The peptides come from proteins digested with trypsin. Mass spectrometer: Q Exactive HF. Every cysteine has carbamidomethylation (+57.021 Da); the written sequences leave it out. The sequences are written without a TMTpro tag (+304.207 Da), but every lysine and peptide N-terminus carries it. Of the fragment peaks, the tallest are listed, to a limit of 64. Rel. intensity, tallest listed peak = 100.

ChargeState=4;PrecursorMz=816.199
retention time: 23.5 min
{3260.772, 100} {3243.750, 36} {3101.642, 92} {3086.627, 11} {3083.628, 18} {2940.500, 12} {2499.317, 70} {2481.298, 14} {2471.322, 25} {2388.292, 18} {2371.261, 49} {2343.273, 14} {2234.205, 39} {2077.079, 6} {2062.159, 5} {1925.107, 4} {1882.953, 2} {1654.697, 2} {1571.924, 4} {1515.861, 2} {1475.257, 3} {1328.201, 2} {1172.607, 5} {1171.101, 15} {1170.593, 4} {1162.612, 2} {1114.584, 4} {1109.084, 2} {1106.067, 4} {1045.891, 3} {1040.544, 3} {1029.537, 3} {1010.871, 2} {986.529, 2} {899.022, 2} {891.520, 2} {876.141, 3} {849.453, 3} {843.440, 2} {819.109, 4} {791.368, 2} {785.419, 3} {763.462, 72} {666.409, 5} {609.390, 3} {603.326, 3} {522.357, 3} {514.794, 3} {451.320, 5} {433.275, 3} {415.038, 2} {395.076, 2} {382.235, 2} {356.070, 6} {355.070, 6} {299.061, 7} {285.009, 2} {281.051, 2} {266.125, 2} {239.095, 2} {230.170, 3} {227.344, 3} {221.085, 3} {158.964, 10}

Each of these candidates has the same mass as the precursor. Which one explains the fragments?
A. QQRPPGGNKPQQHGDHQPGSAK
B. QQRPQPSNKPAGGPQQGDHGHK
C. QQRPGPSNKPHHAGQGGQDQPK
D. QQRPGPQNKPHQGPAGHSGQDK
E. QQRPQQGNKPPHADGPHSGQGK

A: QQRPPGGNKPQQHGDHQPGSAK. Matched b and y ions by option: 16 for A, 2 for B, 4 for C, 3 for D and 3 for E.

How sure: 99%
Peak labels:
  451.320 y1
  522.357 y2
  609.390 y3
  666.409 y4
  763.462 y5
  382.235 y5 2+
  891.520 y6
  514.794 y7 2+
  433.275 b1
  1571.924 b9
  899.022 b11 2+
  1925.107 b12
  2062.159 b13
  2234.205 b15
  2371.261 b16
  2499.317 b17
  1109.084 b15-NH3 2+
  2481.298 b17-H2O
  2343.273 a16
  2471.322 a17